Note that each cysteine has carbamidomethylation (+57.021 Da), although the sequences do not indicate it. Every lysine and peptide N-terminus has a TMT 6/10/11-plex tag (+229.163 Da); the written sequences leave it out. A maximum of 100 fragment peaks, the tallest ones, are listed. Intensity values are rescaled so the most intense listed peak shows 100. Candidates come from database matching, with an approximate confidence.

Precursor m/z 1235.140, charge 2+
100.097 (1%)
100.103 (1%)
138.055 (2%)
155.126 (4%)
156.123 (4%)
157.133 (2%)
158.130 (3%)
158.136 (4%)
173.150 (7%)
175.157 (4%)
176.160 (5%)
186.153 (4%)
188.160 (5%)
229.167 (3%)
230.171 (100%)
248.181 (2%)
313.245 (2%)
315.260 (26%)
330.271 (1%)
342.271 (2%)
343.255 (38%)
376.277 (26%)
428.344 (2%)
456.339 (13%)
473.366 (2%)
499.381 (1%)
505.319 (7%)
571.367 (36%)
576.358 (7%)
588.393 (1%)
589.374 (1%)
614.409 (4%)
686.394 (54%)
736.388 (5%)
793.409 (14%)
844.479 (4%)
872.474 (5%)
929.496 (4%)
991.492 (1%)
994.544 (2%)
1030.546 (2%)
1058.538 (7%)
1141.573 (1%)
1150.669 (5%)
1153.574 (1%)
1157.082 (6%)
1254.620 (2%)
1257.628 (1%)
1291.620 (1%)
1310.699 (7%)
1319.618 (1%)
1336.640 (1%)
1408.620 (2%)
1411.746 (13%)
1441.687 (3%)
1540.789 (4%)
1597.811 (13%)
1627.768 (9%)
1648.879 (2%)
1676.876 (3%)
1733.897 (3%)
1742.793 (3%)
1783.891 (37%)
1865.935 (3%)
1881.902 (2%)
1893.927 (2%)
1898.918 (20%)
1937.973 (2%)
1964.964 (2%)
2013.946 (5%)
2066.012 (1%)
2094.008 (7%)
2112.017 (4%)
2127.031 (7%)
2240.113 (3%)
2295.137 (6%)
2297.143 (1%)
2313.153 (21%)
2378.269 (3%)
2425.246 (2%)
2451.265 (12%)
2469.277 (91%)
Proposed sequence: ILDDWGETCKGCAEK
Estimated probability: 99%
Mods: only the fixed ones; Calculated monoisotopic mass: 2468.2648 Da; Backbone bonds with an ion: 14 of 14; Protein's organism: Homo sapiens; Neutral mass: 2468.265 Da
Annotated peaks:
  230.171 whole tag
  2469.277 parent
  686.394 b4
  343.255 b1
  1783.891 y11
  571.367 b3
  376.277 y1
  315.260 a1
  1898.918 y12
  793.409 y5
  456.339 b2
  1411.746 y8
  1597.811 y10
  1310.699 y7
  505.319 y2
  2127.031 y14
  576.358 y3
  2094.008 b14
  1058.538 b7
  1150.669 y6
  2013.946 y13
  872.474 b5
  736.388 y4
  929.496 b6
  1540.789 y9
  844.479 a5
  1676.876 b10
  1865.935 a12
  1733.897 b11
  1893.927 b12
  1030.546 a7
  428.344 a2
  1648.879 a10
  1964.964 b13
  1881.902 y12-NH3
  1319.618 b9
  2066.012 a14
  1141.573 b8-H2O
  1291.620 a9

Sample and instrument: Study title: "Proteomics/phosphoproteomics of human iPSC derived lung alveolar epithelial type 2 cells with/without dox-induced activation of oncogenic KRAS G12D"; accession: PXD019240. Sample species: Homo sapiens. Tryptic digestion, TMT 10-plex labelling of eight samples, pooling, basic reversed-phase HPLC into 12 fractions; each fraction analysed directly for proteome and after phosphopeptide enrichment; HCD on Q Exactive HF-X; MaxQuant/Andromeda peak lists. Sample details: strain: iPSC line with NKX2-1 GFP and SFTPC tdTomato reporters; material: iPSC-derived alveolar epithelial type 2 cells; genotype: doxycycline-inducible KRAS G12D in AAVS1; extract: whole proteome; tmt mix: doxycycline vs vehicle. The enzyme used for digestion was trypsin. Measurements were performed with Q Exactive HF-X as the instrument. The peak lists were processed by MaxQuant, which moves fragments of known charge to their 1+ m/z.